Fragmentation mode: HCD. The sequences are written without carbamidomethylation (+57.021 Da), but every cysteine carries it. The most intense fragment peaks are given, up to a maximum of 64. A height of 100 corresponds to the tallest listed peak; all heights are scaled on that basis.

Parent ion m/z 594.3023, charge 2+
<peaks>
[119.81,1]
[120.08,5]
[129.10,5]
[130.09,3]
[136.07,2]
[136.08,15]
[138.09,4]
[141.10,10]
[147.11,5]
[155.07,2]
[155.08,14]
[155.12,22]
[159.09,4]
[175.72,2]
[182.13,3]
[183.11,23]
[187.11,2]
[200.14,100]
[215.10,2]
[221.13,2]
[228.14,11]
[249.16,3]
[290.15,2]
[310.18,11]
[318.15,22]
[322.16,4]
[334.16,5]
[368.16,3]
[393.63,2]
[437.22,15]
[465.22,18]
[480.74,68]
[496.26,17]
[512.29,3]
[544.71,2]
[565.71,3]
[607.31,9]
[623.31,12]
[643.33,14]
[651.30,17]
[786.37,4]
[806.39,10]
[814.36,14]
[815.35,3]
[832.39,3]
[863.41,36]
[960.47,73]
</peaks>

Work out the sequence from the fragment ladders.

The precursor, m/z 594.3023 with charge state 2+, has neutral mass 1186.590 Da.

In the y series, reading runs from the C-terminus and begins at water plus a proton (19.018):
y1 147.11: +128.09 = K
y2 310.18: +163.07 = Y
y3 496.26: +186.08 = W
y4 643.33: +147.07 = F
y5 806.39: +163.06 = Y
y6 863.41: +57.02 = G
y7 960.47: +97.06 = P
Between the last y ion and the whole peptide (MH+): 227.13 = possibly A + R, or L/I + N, or Q + V (order not shown)

These singly charged ions give only part of the sequence: {227.13}PGYFWYK.

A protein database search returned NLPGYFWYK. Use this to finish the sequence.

227.13 = NL (calculated 227.127)
Calculated mass 1186.581 Da; observed 1186.590 Da.

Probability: 99%
Assigned peaks:
147.11  y1
310.18  y2
496.26  y3
643.33  y4
806.39  y5
863.41  y6
960.47  y7
480.74  y7^2
228.14  b2
129.10  y1-H2O
130.09  y1-NH3
200.14  a2
155.08  internal PG
318.15  internal PGY
334.16  internal FW
368.16  internal GYF
465.22  internal PGYF
651.30  internal PGYFW
814.36  internal PGYFWY
120.08  Imm-F
136.08  Imm-Y
159.09  Imm-W